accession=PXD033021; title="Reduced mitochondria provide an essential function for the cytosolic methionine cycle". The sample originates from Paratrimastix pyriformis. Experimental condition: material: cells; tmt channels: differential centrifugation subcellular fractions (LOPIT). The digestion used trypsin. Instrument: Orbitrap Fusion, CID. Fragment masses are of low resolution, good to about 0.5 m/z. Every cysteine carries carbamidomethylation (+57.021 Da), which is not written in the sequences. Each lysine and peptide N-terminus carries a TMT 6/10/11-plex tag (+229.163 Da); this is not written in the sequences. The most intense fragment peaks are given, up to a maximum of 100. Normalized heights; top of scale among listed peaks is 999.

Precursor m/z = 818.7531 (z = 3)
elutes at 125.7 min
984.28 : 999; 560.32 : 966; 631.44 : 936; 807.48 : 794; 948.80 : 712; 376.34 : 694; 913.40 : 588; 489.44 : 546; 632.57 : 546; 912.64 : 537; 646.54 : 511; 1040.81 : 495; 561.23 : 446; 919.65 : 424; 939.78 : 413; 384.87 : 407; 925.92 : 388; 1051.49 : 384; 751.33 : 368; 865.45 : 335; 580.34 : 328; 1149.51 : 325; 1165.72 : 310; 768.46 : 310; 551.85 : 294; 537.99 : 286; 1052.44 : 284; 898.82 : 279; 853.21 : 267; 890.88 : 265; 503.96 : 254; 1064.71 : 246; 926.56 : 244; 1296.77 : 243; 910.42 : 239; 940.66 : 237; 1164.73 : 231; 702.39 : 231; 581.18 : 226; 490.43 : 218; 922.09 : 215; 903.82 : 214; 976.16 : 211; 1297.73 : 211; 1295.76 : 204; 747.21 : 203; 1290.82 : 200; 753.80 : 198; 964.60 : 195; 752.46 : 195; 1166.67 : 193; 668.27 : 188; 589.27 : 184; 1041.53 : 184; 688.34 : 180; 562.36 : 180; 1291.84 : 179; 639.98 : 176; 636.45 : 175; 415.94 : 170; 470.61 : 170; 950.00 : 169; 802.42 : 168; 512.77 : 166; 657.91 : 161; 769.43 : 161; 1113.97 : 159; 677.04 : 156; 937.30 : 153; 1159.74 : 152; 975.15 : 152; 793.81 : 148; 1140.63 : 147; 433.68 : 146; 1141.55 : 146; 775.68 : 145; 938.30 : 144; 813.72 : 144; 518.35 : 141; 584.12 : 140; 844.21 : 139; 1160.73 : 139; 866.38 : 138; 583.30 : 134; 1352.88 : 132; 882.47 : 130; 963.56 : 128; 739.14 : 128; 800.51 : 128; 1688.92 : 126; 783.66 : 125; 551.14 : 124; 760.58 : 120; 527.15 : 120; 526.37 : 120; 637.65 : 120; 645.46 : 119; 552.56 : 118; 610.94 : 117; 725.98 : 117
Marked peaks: 560.32 y_3, 631.44 y_4, 376.34 y_1, 489.44 y_2, 912.64 b_13^2+, 561.23 y_3 isotope, 939.78 y_7, 384.87 y_5^2+, 1051.49 b_6, 751.33 b_4, 865.45 b_5, 580.34 y_9^2+, 768.46 y_5, 551.85 y_8^2+, 1052.44 b_6 isotope, 910.42 y_14^2+, 940.66 y_7 isotope, 1164.73 b_7, 702.39 y_11^2+, 490.43 y_2 isotope, 1295.76 b_8, 1290.82 y_10, 752.46 b_4 isotope, 1291.84 y_10 isotope, 636.45 b_3, 769.43 y_5 isotope, 677.04 b_9^2+, 1159.74 y_9, 844.21 b_12^2+ or y_13-17^2+, 1160.73 y_9 isotope, 866.38 b_5 isotope, 882.47 y_6
Proposed peptide: VCFDNWIMGYGNHAALK
Probability: 99%
Error: -0.6 ppm
Bonds covered: 14 of 16
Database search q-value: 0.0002
Order taken from the database: V1-F3